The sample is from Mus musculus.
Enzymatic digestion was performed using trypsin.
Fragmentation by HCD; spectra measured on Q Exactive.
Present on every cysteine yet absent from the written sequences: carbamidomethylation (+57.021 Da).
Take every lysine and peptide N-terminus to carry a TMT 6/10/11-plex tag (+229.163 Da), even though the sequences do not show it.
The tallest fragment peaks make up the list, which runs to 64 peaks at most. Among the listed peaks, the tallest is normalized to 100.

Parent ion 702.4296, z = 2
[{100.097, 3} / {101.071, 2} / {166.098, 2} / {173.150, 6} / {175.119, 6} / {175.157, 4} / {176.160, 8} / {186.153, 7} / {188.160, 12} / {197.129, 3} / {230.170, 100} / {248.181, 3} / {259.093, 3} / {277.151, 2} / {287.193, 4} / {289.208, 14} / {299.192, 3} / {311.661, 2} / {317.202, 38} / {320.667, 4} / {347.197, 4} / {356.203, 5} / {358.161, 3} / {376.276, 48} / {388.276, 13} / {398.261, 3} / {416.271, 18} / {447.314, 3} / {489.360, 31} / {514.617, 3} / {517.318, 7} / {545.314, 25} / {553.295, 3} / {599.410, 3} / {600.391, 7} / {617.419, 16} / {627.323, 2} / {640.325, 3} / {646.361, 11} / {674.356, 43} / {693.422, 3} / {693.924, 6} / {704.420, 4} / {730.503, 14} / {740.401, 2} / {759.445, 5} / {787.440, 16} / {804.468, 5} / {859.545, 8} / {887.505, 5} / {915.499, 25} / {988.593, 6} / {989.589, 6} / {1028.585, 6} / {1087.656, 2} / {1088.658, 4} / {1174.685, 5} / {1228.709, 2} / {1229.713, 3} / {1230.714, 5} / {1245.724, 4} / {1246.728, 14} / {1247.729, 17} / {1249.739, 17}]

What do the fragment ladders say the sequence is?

The 2+ precursor ion, m/z 702.4296, has neutral mass 1402.845 Da.

y-ion series, C-terminus onward, starting at 19.018 (water plus a proton):
y1 376.276: +357.258 = K(+229.16)
y2 489.360: +113.084 = L/I
y3 617.419: +128.059 = Q
y4 730.503: +113.084 = L/I
y5 859.545: +129.042 = E
y6 988.593: +129.048 = E
y7 1087.656: +99.063 = V
MH+ minus the last y ion: 316.20 = S with the terminal +229.16

Take a proton (1.007) as the start and read the b series from the N-terminus:
b1 317.202: +316.195 = S with the terminal +229.16
b2 416.271: +99.069 = V
b3 545.314: +129.043 = E
b4 674.356: +129.042 = E
b5 787.440: +113.084 = L/I
b6 915.499: +128.059 = Q
b7 1028.585: +113.086 = L/I
End of the b ladder to MH+ - H2O: 357.26 = K(+229.16)

Match = SVEELQLK, mass (calc.) = 1402.844 Da. The mass differences alone cannot distinguish L from I.

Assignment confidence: confident
Matched peaks: 101.071 = immonium Q | 230.170 = cleaved tag | 259.093 = int. EE | 289.208 = a1 | 317.202 = b1 | 358.161 = int. VEE | 376.276 = y1 | 388.276 = a2 | 398.261 = b2-18 | 416.271 = b2 | 489.360 = y2 | 517.318 = a3 | 545.314 = b3 | 599.410 = y3-18 | 600.391 = y3-17 | 617.419 = y3 | 646.361 = a4 | 674.356 = b4 | 693.422 = p-18(2+) | 730.503 = y4 | 759.445 = a5 | 787.440 = b5 | 859.545 = y5 | 887.505 = a6 | 915.499 = b6 | 988.593 = y6 | 989.589 = y6 M+1 | 1028.585 = b7 | 1087.656 = y7